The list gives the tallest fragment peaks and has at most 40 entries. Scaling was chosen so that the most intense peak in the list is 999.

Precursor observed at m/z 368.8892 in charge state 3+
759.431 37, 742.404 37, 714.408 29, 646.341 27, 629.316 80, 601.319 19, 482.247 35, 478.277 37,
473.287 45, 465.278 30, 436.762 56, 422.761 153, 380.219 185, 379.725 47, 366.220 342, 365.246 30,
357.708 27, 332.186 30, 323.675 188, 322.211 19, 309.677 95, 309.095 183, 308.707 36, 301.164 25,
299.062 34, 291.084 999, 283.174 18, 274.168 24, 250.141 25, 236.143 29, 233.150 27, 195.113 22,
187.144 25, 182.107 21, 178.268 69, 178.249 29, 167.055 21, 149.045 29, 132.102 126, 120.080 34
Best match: DRRAFIITI
Probability: 80%
Also possible: DRRAFIITL (15%)
I/L variants: identical fragment masses.
Assigned peaks (best match):
759.431 37 b6, 742.404 37 b6-NH3, 714.408 29 unassigned, 646.341 27 b5, 629.316 80 b5-NH3, 601.319 19 unassigned, 482.247 35 b4-NH3, 478.277 37 b8-H2O 2+,
473.287 45 unassigned, 465.278 30 unassigned, 436.762 56 b7 2+, 422.761 153 unassigned, 380.219 185 b6 2+, 379.725 47 unassigned, 366.220 342 unassigned, 365.246 30 unassigned,
357.708 27 unassigned, 332.186 30 unassigned, 323.675 188 b5 2+, 322.211 19 unassigned, 309.677 95 unassigned, 309.095 183 unassigned, 308.707 36 unassigned, 301.164 25 unassigned,
299.062 34 unassigned, 291.084 999 unassigned, 283.174 18 unassigned, 274.168 24 unassigned, 250.141 25 b4 2+, 236.143 29 unassigned, 233.150 27 y2, 195.113 22 unassigned,
187.144 25 unassigned, 182.107 21 unassigned, 178.268 69 unassigned, 178.249 29 unassigned, 167.055 21 unassigned, 149.045 29 unassigned, 132.102 126 y1, 120.080 34 Imm-F

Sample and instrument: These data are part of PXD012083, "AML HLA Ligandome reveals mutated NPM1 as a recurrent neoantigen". Species: Homo sapiens. Experimental condition: clinical group: acute myeloid leukemia; extract: HLA-bound peptides (immunoprecipitation). No digest: the peptides were measured without adding a protease. Acquired with HCD fragmentation.